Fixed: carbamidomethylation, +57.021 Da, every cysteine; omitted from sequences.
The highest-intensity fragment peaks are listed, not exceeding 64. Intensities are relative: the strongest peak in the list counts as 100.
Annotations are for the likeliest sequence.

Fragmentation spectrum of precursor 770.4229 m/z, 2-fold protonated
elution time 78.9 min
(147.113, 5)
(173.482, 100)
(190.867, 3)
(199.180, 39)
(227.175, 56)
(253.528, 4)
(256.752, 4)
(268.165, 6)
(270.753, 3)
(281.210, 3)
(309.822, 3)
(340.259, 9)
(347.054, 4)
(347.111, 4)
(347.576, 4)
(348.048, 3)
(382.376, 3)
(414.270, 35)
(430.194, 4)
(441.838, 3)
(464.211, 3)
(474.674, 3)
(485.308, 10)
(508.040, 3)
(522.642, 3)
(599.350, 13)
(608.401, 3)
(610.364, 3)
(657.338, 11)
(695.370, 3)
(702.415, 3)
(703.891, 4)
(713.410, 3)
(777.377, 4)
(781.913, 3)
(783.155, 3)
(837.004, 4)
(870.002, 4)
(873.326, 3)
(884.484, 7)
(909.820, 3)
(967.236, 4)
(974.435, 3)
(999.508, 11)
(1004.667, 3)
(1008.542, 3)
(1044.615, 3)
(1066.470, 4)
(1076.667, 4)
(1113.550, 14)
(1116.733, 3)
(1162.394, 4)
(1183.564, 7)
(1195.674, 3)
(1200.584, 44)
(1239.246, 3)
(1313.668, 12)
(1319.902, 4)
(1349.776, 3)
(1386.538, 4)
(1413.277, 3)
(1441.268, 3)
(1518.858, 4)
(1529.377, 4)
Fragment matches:
b_2: 227.175
y_12: 1200.584
a_2: 199.180
y_4: 414.270
y_11: 1113.550
y_6: 599.350
y_13: 1313.668
y_10: 999.508
y_13^2: 657.338
y_5: 485.308
b_3: 340.259
y_9: 884.484
y_12-NH3: 1183.564
int(PGI): 268.165
y_1: 147.113
int(ISND): 430.194
Best match: ILISNDDGINAPGIK
Confidence: very high, 99%
Modified residues: none | Precursor error: +0.5 ppm | Taxon: Chlamydomonas reinhardtii

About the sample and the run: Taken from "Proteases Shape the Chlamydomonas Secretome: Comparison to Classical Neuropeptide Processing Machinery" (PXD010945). The specimen is from Chlamydomonas reinhardtii. Conditions of this sample: material: soluble secretome of mating gametes; extract: SDS-PAGE gel slice, tryptic digest. Protein cleavage by trypsin. Acquisition details: instrument Orbitrap Fusion, fragmentation HCD.